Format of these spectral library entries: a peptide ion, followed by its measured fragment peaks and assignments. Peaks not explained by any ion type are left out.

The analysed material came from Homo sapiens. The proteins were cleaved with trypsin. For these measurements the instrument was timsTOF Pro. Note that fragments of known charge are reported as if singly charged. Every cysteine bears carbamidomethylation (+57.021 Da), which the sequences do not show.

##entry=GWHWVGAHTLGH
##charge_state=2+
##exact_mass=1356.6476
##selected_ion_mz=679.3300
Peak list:
324.147 Th, 10 <int. WH>
326.180 Th, 41 <y3>
346.677 Th, 9 <y7²⁺>
365.190 Th, 16 <int. VGAH>
381.165 Th, 38 <b3>
427.227 Th, 10 <y4>
548.783 Th, 20 <y10-H2O²⁺>
567.253 Th, 56 <b4>
666.312 Th, 14 <b5>
692.346 Th, 100 <y7>
723.336 Th, 13 <b6>
791.417 Th, 68 <y8>
977.497 Th, 60 <y9>
1114.559 Th, 48 <y10>
1202.582 Th, 11 <b11>
1357.650 Th, 24 <p>
Estimated confidence: 0.99

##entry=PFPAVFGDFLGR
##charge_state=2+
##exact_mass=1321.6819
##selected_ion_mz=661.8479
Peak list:
316.165 Th, 4 <int. FPA>
415.234 Th, 3 <int. FPAV>
492.293 Th, 11 <y4>
512.291 Th, 3 <b5>
664.343 Th, 18 <y6>
811.411 Th, 34 <y7>
910.480 Th, 22 <y8>
981.524 Th, 5 <y9>
1078.571 Th, 100 <y10>
1225.633 Th, 10 <y11>
Estimated confidence: 0.99

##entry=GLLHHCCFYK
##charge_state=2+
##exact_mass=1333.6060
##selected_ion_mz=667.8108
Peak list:
310.174 Th, 8 <y2>
421.261 Th, 3 <b4>
439.692 Th, 3 <b7²⁺>
468.134 Th, 5 <int. CCF>
530.319 Th, 12 <a5>
558.316 Th, 3 <b5>
595.183 Th, 6 <int. HHCC>
658.811 Th, 2 <p-H2O²⁺>
690.354 Th, 4 <a6>
718.346 Th, 5 <b6>
777.306 Th, 13 <y5>
878.374 Th, 8 <b7>
914.368 Th, 30 <y6>
997.446 Th, 11 <a8>
1025.443 Th, 10 <b8>
1051.425 Th, 37 <y7>
1188.519 Th, 5 <b9>
1334.618 Th, 100 <p>
Estimated confidence: 0.99